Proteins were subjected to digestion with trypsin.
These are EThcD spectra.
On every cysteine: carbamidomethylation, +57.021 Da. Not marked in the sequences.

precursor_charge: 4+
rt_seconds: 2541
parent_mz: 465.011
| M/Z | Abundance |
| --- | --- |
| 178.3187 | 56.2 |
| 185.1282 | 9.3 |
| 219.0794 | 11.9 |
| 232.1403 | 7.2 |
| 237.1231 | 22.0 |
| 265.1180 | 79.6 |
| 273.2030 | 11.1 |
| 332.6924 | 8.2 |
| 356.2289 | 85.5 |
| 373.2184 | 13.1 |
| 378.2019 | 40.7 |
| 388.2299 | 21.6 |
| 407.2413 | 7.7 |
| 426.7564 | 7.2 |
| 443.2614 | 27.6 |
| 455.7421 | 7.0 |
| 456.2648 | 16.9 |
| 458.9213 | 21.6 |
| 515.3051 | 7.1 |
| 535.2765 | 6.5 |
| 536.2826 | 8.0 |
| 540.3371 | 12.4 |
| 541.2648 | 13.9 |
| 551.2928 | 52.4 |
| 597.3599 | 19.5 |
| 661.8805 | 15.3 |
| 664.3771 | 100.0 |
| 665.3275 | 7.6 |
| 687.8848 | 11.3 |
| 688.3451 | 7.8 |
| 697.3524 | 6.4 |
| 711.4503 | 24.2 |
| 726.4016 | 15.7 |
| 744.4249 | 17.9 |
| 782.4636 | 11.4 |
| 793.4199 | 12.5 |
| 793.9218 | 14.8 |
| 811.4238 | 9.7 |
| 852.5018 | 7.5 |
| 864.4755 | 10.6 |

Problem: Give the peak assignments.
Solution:
  273.2030 c2
  407.2413 z3
  426.7564 c7^2
  535.2765 y4-NH3
  536.2826 z4
  540.3371 c9^2
  597.3599 c10^2
  661.8805 c11^2
  665.3275 z5
  688.3451 y11^2
  726.4016 c12^2
  793.4199 z13^2
  793.9218 z13^2+i
  852.5018 c7
  864.4755 c14^2

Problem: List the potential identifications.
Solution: RVLLDTHKVNEEYLK [almost certain, 99%]

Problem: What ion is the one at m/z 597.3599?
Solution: For m/z 597.3599, the assignment is c10^2: the first 10 residues (RVLLDTHKVN), charge 2+.

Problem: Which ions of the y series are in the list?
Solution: y11.

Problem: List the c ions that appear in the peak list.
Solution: c2, c7, c9, c10, c11, c12 and c14.

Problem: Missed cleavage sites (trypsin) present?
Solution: Cleavage was missed after R1 and K8, for a total of 2.